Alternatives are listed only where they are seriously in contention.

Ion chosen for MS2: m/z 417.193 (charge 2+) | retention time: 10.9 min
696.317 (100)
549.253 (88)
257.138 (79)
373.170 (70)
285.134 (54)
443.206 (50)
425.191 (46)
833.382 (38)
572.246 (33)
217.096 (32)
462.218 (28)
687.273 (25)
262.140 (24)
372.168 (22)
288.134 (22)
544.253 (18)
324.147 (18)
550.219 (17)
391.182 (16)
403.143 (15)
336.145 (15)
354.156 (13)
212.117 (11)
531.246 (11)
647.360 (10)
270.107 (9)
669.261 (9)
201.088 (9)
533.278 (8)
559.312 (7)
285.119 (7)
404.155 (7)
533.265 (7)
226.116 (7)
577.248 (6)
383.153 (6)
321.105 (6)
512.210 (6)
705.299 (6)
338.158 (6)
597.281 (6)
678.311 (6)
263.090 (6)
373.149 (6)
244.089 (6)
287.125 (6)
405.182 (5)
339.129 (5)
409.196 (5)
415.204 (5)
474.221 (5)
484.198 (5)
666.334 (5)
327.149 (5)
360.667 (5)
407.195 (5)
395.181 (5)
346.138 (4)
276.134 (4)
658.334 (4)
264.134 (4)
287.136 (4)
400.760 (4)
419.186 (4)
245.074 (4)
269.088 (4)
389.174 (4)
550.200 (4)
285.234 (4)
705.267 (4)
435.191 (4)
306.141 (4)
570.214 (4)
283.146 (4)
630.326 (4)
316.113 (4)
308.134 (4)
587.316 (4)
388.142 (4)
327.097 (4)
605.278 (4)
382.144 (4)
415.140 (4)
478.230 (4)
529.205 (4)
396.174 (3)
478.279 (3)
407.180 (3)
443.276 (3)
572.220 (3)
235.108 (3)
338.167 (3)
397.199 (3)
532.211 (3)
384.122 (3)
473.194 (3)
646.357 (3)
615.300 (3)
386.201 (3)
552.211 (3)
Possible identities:
1) HFSAEDK - near certain
Mods: none
Elemental formula: C36H52N10O13
Theoretical neutral mass: 832.3715 Da
Intensity explained: 66%
Backbone bonds with an ion: 6 of 6
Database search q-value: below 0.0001
Measured neutral mass: 832.371 Da
Peak labels: y2 = 262.140 | y3 = 391.182 | y4 = 462.218 | y5 = 549.253 | y6 = 696.317 | b2 = 285.134 | b3 = 372.168 | b4 = 443.206 | b5 = 572.246 | b6 = 687.273 | y3-H2O = 373.170 | y5-H2O = 531.246 | y6-H2O = 678.311 | b3-H2O = 354.156 | b4-H2O = 425.191 | b6-H2O = 669.261 | a2 = 257.138 | a5 = 544.253 | parent = 833.382 | internal AE = 201.088 | internal FS-H2O = 217.096 | internal FS = 235.108 | internal ED = 245.074 | internal AED = 316.113 | internal SAED = 403.143

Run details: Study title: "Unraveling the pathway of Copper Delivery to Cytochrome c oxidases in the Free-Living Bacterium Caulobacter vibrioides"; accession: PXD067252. The sample was prepared from Caulobacter vibrioides NA1000. Conditions of this sample: strain: NA1000; material: whole cells. The enzyme used for digestion was trypsin. Instrument of acquisition: timsTOF Pro.